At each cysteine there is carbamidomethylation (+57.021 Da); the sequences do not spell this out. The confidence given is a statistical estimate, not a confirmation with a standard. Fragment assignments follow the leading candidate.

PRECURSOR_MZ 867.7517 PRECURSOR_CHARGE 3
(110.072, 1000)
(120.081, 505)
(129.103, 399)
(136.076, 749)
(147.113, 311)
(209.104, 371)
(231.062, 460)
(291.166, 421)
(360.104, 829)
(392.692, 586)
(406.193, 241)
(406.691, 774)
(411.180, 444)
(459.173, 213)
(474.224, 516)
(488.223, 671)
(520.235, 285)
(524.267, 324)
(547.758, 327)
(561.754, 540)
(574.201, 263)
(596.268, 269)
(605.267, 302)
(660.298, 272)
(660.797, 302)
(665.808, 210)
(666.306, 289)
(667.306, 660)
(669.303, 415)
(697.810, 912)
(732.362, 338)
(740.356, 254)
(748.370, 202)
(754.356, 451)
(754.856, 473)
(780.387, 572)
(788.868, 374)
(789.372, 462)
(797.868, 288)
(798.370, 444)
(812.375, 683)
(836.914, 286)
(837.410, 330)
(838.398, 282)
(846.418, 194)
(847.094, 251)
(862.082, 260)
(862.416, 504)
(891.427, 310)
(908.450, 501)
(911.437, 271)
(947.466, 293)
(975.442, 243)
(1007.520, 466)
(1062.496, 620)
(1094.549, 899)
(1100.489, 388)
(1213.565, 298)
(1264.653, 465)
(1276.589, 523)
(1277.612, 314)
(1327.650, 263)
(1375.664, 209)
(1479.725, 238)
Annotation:
147.113  y1
291.166  y3
406.193  y4
520.235  y5
667.306  y6
780.387  y7
908.450  y8
1007.520  y9
1094.549  y10
1264.653  y12
1479.725  y14
812.375  b6
406.691  b6++
975.442  b7
488.223  b7++
561.754  b8++
605.267  b9++
669.303  b10++
697.810  b11++
754.356  b12++
797.868  b13++
911.437  b15++
129.103  y1-H2O
891.427  y8-NH3
748.370  b6-CH4SO
596.268  b9-H2O++
660.298  b10-H2O++
660.797  b10-NH3++
788.868  b13-H2O++
838.398  b14-H2O++
846.418  p-CH4SO+++
862.082  p-NH3+++
110.072  Imm-H
120.081  Imm-F
136.076  Imm-Y
754.856  b12++ 13C
789.372  b13-H2O++ 13C
798.370  b13++ 13C
862.416  p-NH3+++ 13C
Call: LREM[Oxidation]EHYFSQGLSVQLFNDGSK
Assignment confidence: 99%
Competing matches: none found
Mods: oxidation on M4
Chemical formula: C114H173N31O37S
Cleavages seen: 15 of 21
Taxon: Homo sapiens
Observed mass: 2600.233 Da
Residues whose order the peaks leave open: L1-H6, G20-S21

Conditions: The sample material stems from Homo sapiens. Sample conditions: material: cells; extract: HLA class I bound peptides (immunoprecipitation); fraction: SCX fraction 3. These are HCD spectra.